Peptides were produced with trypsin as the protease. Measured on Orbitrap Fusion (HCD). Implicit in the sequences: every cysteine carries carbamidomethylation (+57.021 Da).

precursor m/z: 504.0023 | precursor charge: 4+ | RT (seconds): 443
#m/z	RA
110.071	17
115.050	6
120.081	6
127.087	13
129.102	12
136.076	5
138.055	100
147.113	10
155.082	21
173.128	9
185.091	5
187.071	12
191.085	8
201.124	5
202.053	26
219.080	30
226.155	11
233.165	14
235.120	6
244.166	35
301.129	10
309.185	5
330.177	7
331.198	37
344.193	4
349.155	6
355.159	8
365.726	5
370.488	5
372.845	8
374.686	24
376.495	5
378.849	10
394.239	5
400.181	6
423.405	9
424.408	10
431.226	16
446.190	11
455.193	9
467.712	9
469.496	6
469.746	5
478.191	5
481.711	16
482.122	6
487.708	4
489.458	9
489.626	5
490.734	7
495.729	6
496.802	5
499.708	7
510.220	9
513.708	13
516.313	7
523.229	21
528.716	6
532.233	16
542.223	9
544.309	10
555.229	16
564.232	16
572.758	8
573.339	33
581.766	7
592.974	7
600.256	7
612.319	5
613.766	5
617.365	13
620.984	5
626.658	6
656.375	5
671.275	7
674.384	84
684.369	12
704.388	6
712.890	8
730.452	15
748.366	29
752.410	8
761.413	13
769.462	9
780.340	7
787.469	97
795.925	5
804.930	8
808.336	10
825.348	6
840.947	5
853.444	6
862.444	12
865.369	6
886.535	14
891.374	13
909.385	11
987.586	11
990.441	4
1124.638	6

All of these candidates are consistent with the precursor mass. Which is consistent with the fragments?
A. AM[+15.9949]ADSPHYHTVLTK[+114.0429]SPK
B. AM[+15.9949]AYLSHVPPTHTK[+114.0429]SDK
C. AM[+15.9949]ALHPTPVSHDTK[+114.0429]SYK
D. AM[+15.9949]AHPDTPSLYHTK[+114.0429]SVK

A
Matched b and y ions: 19 for A, 4 for B, 3 for C and 3 for D.

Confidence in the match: confident, 99%
Annotated peaks: y1 at 147.113 | y2 at 244.166 | y3 at 331.198 | y4 at 573.339 | y5 at 674.384 | y6 at 787.469 | y6++ at 394.239 | y7 at 886.535 | y8 at 987.586 | y9 at 1124.638 | y11++ at 712.890 | y12++ at 761.413 | y13++ at 804.930 | y14++ at 862.444 | b2 at 219.080 | b9++ at 513.708 | b10++ at 564.232 | b10+++ at 376.495 | b11++ at 613.766 | y1-H2O at 129.102 | y2-H2O at 226.155 | y5-H2O at 656.375 | y6-H2O at 769.462 | y12-H2O++ at 752.410 | y13-H2O++ at 795.925 | y14-H2O++ at 853.444 | b2-CH4SO at 155.082 | b8-CH4SO at 825.348 | b10-H2O++ at 555.229 | a2 at 191.085 | int TV-CO at 173.128 | int SP at 185.091 | int AD at 187.071 | int TV at 201.124 | int PH at 235.120 | int HY at 301.129 | int K[+114.0429]S at 330.177 | int TK[+114.0429] at 344.193 | int TK[+114.0429]S at 431.226 | int LTK[+114.0429]S at 544.309 | H immonium at 110.071 | Y immonium at 136.076